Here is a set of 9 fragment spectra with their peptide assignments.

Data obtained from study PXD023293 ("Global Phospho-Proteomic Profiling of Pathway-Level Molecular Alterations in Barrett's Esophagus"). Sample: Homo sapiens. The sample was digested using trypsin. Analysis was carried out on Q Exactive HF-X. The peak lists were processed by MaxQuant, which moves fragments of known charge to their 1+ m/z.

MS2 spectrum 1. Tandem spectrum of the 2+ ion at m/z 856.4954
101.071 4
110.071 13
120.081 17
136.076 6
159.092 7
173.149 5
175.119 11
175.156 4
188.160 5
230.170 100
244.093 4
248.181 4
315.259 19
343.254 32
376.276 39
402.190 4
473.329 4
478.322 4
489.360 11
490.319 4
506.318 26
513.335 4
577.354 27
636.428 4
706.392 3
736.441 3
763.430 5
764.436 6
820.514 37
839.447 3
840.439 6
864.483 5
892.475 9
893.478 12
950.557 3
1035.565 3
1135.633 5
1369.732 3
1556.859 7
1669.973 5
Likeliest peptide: (+229.16)-LYAWEPSFLK(+229.16) [confident]
Modifications: a TMT 6/10/11-plex tag on the N-terminus and a TMT 6/10/11-plex tag on K10 | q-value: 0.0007 | Taxon: Homo sapiens | Precursor neutral mass: 1710.976 Da | Residues the ladder does not order: P6-S7
Labelled peaks:
F immonium: 120.081
Y immonium: 136.076
W immonium: 159.092
intact tag: 230.170
a1: 315.259
b1: 343.254
y1: 376.276
a2: 478.322
y2: 489.360
b2: 506.318
b3: 577.354
y3: 636.428
b4: 763.430
y5: 820.514
a5: 864.483
b5: 892.475
y7: 1135.633
y9: 1369.732

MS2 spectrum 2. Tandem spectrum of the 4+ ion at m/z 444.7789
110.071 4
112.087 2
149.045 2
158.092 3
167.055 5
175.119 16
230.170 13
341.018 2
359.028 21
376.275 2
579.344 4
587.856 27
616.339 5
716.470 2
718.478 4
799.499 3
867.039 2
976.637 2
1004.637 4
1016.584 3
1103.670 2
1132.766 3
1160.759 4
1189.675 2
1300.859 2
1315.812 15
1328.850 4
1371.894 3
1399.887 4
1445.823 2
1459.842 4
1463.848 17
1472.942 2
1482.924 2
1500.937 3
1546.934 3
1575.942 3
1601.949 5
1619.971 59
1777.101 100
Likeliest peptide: (+229.16)-K(+229.16)ESK(+229.16)PAATTR [fairly confident]
Modifications: a TMT 6/10/11-plex tag on the N-terminus, a TMT 6/10/11-plex tag on K1 and a TMT 6/10/11-plex tag on K4 | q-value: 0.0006 | Taxon: Homo sapiens | Precursor neutral mass: 1775.086 Da | Residues the ladder does not order: S3-K4, P5-A6
Labelled peaks:
R-17 immonium: 112.087
y1-17: 158.092
y1: 175.119
intact tag: 230.170
y6: 616.339
b2: 716.470
a4: 1132.766
b4: 1160.759
y9: 1189.675
a6: 1300.859
b6: 1328.850
a7: 1371.894
b7: 1399.887
a8: 1472.942
b8-18: 1482.924
b8: 1500.937

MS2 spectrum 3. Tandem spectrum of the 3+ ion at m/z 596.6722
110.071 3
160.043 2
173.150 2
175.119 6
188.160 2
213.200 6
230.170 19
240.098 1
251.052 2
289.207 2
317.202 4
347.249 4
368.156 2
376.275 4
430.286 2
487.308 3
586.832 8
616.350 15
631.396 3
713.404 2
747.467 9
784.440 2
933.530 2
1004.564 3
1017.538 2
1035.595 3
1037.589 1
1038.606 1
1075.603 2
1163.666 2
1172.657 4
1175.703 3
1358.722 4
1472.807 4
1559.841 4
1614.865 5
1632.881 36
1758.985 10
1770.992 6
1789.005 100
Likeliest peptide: (+229.16)-SLGEPAAGEGSAK(+229.16)R [confident]
Modifications: a TMT 6/10/11-plex tag on the N-terminus and a TMT 6/10/11-plex tag on K13 | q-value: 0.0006 | Taxon: Homo sapiens | Precursor neutral mass: 1786.995 Da | Residues the ladder does not order: G8-E9, G10-K13
Labelled peaks:
y1: 175.119
intact tag: 230.170
a1: 289.207
b1: 317.202
b2: 430.286
b3: 487.308
y10(2+): 586.832
b4: 616.350
b5: 713.404
y5: 747.467
b6: 784.440
y7: 933.530
y8: 1004.564
y9: 1075.603
y10: 1172.657
y12: 1358.722

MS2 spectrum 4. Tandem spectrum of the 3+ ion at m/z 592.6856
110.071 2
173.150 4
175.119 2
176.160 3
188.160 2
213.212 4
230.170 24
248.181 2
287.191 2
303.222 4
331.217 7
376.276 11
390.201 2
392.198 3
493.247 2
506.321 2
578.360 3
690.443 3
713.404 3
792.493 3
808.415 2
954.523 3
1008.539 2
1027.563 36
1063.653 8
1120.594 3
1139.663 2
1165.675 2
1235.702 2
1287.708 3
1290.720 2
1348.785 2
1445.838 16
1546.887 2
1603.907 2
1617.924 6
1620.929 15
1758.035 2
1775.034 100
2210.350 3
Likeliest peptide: (+229.16)-TPLGDSENK(+229.16)K(+229.16) [confident]
Modifications: a TMT 6/10/11-plex tag on the N-terminus, a TMT 6/10/11-plex tag on K9 and a TMT 6/10/11-plex tag on K10 | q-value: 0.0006 | Taxon: Homo sapiens | Precursor neutral mass: 1775.035 Da | Residues the ladder does not order: G4-D5, S6-K9
Labelled peaks:
intact tag: 230.170
a1: 303.222
b1: 331.217
y1: 376.276
b5: 713.404
y5: 1063.653
y7: 1235.702
y8: 1348.785
y9: 1445.838

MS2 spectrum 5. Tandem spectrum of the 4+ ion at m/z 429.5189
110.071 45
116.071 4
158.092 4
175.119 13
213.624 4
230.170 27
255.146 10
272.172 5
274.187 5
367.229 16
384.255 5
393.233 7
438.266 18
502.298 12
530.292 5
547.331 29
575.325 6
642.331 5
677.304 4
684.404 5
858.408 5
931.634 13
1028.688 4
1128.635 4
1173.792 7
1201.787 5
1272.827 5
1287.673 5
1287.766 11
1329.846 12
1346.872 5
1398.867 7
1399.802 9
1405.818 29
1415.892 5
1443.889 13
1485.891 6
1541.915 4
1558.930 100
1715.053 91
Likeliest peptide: (+229.16)-K(+229.16)K(+229.16)EGAAGNPR [fairly confident]
Modifications: a TMT 6/10/11-plex tag on the N-terminus, a TMT 6/10/11-plex tag on K1 and a TMT 6/10/11-plex tag on K2 | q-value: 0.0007 | Taxon: Homo sapiens | Precursor neutral mass: 1714.046 Da | Residues the ladder does not order: K2-E3, G4-A5
Labelled peaks:
y1-17: 158.092
y1: 175.119
intact tag: 230.170
y2-17: 255.146
y2: 272.172
y7: 642.331
y9: 1128.635
a5: 1173.792
b5: 1201.787
b6: 1272.827
b7: 1329.846
a8: 1415.892
b8: 1443.889
prec: 1715.053

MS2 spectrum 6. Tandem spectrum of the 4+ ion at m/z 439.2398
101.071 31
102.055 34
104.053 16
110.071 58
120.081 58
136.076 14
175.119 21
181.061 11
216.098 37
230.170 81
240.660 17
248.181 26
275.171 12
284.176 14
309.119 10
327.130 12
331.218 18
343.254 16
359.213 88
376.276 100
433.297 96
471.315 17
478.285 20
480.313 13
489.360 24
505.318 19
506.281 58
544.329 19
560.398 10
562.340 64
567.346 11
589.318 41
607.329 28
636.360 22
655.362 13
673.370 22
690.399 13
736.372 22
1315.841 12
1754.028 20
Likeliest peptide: (+229.16)-EFTESQLQEGK(+229.16) [confident]
Modifications: a TMT 6/10/11-plex tag on the N-terminus and a TMT 6/10/11-plex tag on K11 | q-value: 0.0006 | Taxon: Homo sapiens | Precursor neutral mass: 1752.930 Da | Residues the ladder does not order: S5-L7
Labelled peaks:
Q immonium: 101.071
E immonium: 102.055
F immonium: 120.081
internal SQ: 216.098
intact tag: 230.170
a1: 331.218
b1: 359.213
y1: 376.276
y2: 433.297
a2: 478.285
b2: 506.281
y3-18: 544.329
y3: 562.340
b3-18: 589.318
b3: 607.329
y4-17: 673.370
y4: 690.399
b4: 736.372

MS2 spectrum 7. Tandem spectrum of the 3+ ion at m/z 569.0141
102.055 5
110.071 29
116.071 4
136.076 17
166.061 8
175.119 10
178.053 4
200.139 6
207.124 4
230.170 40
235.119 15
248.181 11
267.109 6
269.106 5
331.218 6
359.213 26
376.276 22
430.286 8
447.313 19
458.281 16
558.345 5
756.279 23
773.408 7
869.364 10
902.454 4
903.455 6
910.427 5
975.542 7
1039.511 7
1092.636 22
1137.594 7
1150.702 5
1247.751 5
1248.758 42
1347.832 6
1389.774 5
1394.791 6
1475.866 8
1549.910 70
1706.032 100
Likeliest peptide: (+229.16)-EVPC(+57.02)ASVK(+229.16)K(+229.16) [fairly confident]
Modifications: a TMT 6/10/11-plex tag on the N-terminus, carbamidomethylation on C4, a TMT 6/10/11-plex tag on K8 and a TMT 6/10/11-plex tag on K9 | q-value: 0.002 | Taxon: Homo sapiens | Precursor neutral mass: 1704.020 Da | Residues the ladder does not order: C4-K8
Labelled peaks:
E immonium: 102.055
intact tag: 230.170
a1: 331.218
b1: 359.213
y1: 376.276
a2: 430.286
b2: 458.281
y6: 1150.702
y7: 1247.751

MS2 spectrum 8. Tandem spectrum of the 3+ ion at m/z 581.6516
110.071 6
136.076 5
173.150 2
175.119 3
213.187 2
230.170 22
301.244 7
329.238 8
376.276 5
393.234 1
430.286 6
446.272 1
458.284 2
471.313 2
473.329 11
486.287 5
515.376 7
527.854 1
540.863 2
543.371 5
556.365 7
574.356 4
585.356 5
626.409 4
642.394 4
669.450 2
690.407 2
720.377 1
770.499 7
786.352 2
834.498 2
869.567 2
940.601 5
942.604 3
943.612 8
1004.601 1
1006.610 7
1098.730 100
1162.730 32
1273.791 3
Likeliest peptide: (+229.16)-GAQVIENC(+57.02)PVTGIR [fairly confident]
Modifications: a TMT 6/10/11-plex tag on the N-terminus and carbamidomethylation on C8 | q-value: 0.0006 | Taxon: Homo sapiens | Precursor neutral mass: 1741.933 Da | Residues the ladder does not order: G1-Q3, I5-C8, P9-V10, T11-I13
Labelled peaks:
y1: 175.119
intact tag: 230.170
y4: 446.272
b3: 486.287
b4: 585.356
y6: 642.394
y13-17(2+): 720.377

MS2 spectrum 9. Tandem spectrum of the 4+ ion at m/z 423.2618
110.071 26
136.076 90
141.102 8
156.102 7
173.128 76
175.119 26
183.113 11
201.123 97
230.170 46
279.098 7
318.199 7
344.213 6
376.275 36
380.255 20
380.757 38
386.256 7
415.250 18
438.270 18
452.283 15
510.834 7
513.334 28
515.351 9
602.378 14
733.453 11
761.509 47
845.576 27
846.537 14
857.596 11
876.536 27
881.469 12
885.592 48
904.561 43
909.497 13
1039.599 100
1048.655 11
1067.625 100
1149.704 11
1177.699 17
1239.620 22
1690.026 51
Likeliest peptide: (+229.16)-NALK(+229.16)YEHK(+229.16) [confident]
Modifications: a TMT 6/10/11-plex tag on the N-terminus, a TMT 6/10/11-plex tag on K4 and a TMT 6/10/11-plex tag on K8 | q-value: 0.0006 | Taxon: Homo sapiens | Precursor neutral mass: 1689.018 Da | Residues the ladder does not order: L3-K4
Labelled peaks:
H immonium: 110.071
Y immonium: 136.076
intact tag: 230.170
b1: 344.213
y1: 376.275
b2: 415.250
y2: 513.334
a4: 857.596
b4: 885.592
b5: 1048.655
a6: 1149.704
b6: 1177.699
prec: 1690.026